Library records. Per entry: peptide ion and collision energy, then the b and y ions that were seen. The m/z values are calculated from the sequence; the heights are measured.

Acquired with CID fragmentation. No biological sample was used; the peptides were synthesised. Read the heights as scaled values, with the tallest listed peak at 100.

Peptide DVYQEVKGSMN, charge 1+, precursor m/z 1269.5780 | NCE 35
378.1660 1 b3
408.1548 1 y4
506.2245 4 b4
536.2497 23 y5
635.2672 58 b5
635.3181 58 y6
734.3356 48 b6
764.3607 7 y7
862.4305 5 b7
892.4193 7 y8
919.4520 35 b8
1006.4840 42 b9
1055.4827 12 y9
1137.5245 100 b10
1154.5510 41 y10

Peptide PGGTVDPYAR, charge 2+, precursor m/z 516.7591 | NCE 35
155.0815 3 b2
175.1190 1 y1
212.1030 5 b3
246.1561 1 y2
311.1532 1 y5(2+)
313.1506 8 b4
409.2194 1 y3
411.2112 1 y7(2+)
412.2191 9 b5
439.7220 1 y8(2+)
468.2327 1 y9(2+)
506.2722 100 y4
527.2460 46 b6
621.2991 35 y5
624.2988 1 b7
720.3675 22 y6
787.3621 1 b8
821.4152 4 y7
858.3992 2 b9
878.4366 15 y8
935.4581 15 y9

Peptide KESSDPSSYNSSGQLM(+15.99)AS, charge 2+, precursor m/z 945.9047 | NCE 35
324.1224 4 y3
345.1768 1 b3
432.2089 2 b4
437.2065 5 y4
491.2116 1 b9(2+)
547.2358 39 b5
548.2331 4 b10(2+)
565.2650 2 y5
591.7491 1 b11(2+)
622.2865 5 y6
635.2651 1 b12(2+)
644.2886 4 b6
663.7759 1 b13(2+)
709.3185 10 y7
727.8051 3 b14(2+)
731.3206 16 b7
784.3472 8 b15(2+)
796.3505 16 y8
818.3527 13 b8
857.8649 73 b16(2+)
893.3834 100 b17(2+)
910.3935 30 y9
981.4160 29 b9
1073.4568 11 y10
1095.4589 21 b10
1160.4888 11 y11
1182.4910 13 b11
1247.5209 2 y12
1269.5229 16 b12
1326.5444 7 b13
1344.5736 51 y13
1454.6030 17 b14
1459.6006 3 y14
1546.6326 2 y15
1567.6870 20 b15
1633.6647 3 y16
1714.7224 1 b16
1762.7073 1 y17

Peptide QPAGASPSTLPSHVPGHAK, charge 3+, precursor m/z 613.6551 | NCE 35
218.1499 1 y2
226.1186 1 b2
255.1452 1 y5(2+)
297.1557 1 b3
304.6794 1 y6(2+)
354.1772 1 b4
355.2088 1 y3
373.2088 3 y7(2+)
412.2303 1 y4
416.7249 1 y8(2+)
425.2143 1 b5
465.2512 16 y9(2+)
509.2831 9 y5
512.2463 1 b6
521.7933 2 y10(2+)
572.3171 2 y11(2+)
609.2991 1 b7
615.8331 1 y12(2+)
664.3595 55 y13(2+)
696.3311 1 b8
707.8755 100 y14(2+)
714.3675 1 b15(2+)
742.8782 1 b16(2+)
743.3940 8 y15(2+)
745.4104 1 y7
771.9048 8 y16(2+)
797.3788 1 b9
807.4233 16 y17(2+)
811.4077 1 b17(2+)
832.4424 1 y8
846.9263 1 b18(2+)
855.9497 1 y18(2+)
910.4629 1 b10
929.4952 5 y9
1007.5156 1 b11
1042.5792 1 y10
1143.6270 1 y11
1231.6066 1 b13

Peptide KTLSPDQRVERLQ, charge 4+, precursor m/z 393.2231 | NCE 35
147.0764 2 y1
172.1206 1 b3(2+)
215.6366 6 b4(2+)
230.1499 1 b2
260.1605 1 y2
264.1630 2 b5(2+)
267.4961 1 y6(3+)
273.1557 1 y4(2+)
309.5067 1 b8(3+)
310.1823 1 y7(3+)
321.6765 5 b6(2+)
322.6899 1 y5(2+)
343.2340 9 b3
348.5246 2 y8(3+)
380.8755 100 y9(3+)
385.7058 1 b7(2+)
400.7405 2 y6(2+)
409.8862 6 y10(3+)
416.2616 1 y3
430.2660 20 b4
437.5774 1 b11(3+)
447.5809 1 y11(3+)
464.7698 21 y7(2+)
481.2634 1 y12(3+)
513.2905 1 b9(2+)
522.2833 12 y8(2+)
527.3188 2 b5
545.3042 2 y4
570.8096 27 y9(2+)
614.3256 1 y10(2+)
642.3457 1 b6
644.3726 1 y5
712.4044 1 b12(2+)
770.4043 1 b7
928.5323 1 y7

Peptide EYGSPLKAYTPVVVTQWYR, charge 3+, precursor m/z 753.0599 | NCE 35
293.1132 1 b2
338.1823 22 y2
350.1347 3 b3
377.1876 5 y5(2+)
388.2029 2 b7(2+)
423.7214 1 b8(2+)
426.7218 7 y6(2+)
437.1667 5 b4
476.2560 6 y7(2+)
505.2531 2 b9(2+)
524.2616 36 y3
555.7769 5 b10(2+)
574.3166 66 y9(2+)
604.3033 5 b11(2+)
652.3202 32 y4
703.3718 48 b13(2+)
706.3721 2 y11(2+)
753.3679 2 y5
775.3985 32 b7
803.4298 26 b15(2+)
846.4356 3 b8
852.4363 38 y6
862.4802 2 y14(2+)
867.4590 26 b16(2+)
911.0065 12 y15(2+)
951.5047 48 y7
954.5225 5 y16(2+)
960.4987 100 b17(2+)
1009.4989 5 b9
1042.0304 37 b18(2+)
1050.5731 4 y8
1064.5649 37 y18(2+)
1110.5466 32 b10
1147.6259 9 y9
1248.6736 2 y10
1306.6677 6 b12
1405.7362 3 b13
1482.7739 1 y12
1504.8046 7 b14

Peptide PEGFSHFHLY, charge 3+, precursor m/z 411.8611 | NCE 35
182.0812 27 y1
227.1026 7 b2
284.1241 2 b3
295.1652 19 y2
328.1454 8 b6(2+)
358.6794 4 y5(2+)
402.1954 5 y6(2+)
431.1925 2 b4
432.2242 1 y3
470.2090 100 b8(2+)
475.7296 1 y7(2+)
504.2403 24 y8(2+)
518.2245 6 b5
526.7510 46 b9(2+)
568.7616 13 y9(2+)
579.2925 14 y4
655.2834 2 b6
716.3515 1 y5
802.3519 3 b7
803.3835 3 y6
939.4108 2 b8
950.4519 1 y7

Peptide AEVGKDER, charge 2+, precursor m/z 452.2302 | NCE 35
175.1190 5 y1
201.0870 10 b2
243.1396 1 b5(2+)
300.1554 4 b3
302.6561 3 y5(2+)
304.1616 100 y2
352.1903 39 y6(2+)
357.1768 8 b4
416.7116 17 y7(2+)
419.1885 13 y3
485.2718 3 b5
600.2988 79 b6
604.3049 25 y5
703.3734 10 y6
729.3414 4 b7
832.4159 1 y7

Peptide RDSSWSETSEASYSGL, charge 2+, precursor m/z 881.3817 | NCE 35
272.1353 2 b2
276.1554 13 y3
359.1674 5 b3
439.2187 22 y4
446.1994 7 b4
475.2041 2 b8(2+)
526.2507 26 y5
583.2415 4 b10(2+)
597.2878 26 y6
618.7600 7 b11(2+)
632.2787 43 b5
662.2760 17 b12(2+)
719.3107 23 b6
726.3304 35 y7
743.8077 26 b13(2+)
787.3237 97 b14(2+)
813.3625 44 y8
815.8344 34 b15(2+)
848.3533 79 b7
914.4102 28 y9
949.4010 55 b8
1036.4330 29 b9
1043.4528 10 y10
1130.4847 27 y11
1165.4756 83 b10
1236.5127 100 b11
1316.5641 9 y12
1323.5448 56 b12
1403.5962 2 y13
1486.6080 59 b13
1490.6282 1 y14
1573.6401 1 b14
1605.6552 1 y15
1630.6616 1 b15

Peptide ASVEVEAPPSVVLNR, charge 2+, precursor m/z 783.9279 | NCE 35
258.1448 1 b3
289.1619 1 y2
387.1874 2 b4
402.2459 2 y3
441.2638 1 y8(2+)
476.7823 1 y9(2+)
486.2558 4 b5
501.3144 5 y4
541.3036 1 y10(2+)
590.8379 1 y11(2+)
600.3828 1 y5
615.2985 6 b6
655.3591 1 y12(2+)
686.3356 28 b7
687.4148 5 y6
704.8934 1 y13(2+)
748.4094 1 y14(2+)
881.5203 100 y8
952.5574 23 y9
967.4731 1 b10
1066.5415 3 b11
1081.6000 18 y10
1165.6100 3 b12
1180.6685 5 y11
1278.6940 2 b13
1309.7111 1 y12
1392.7369 1 b14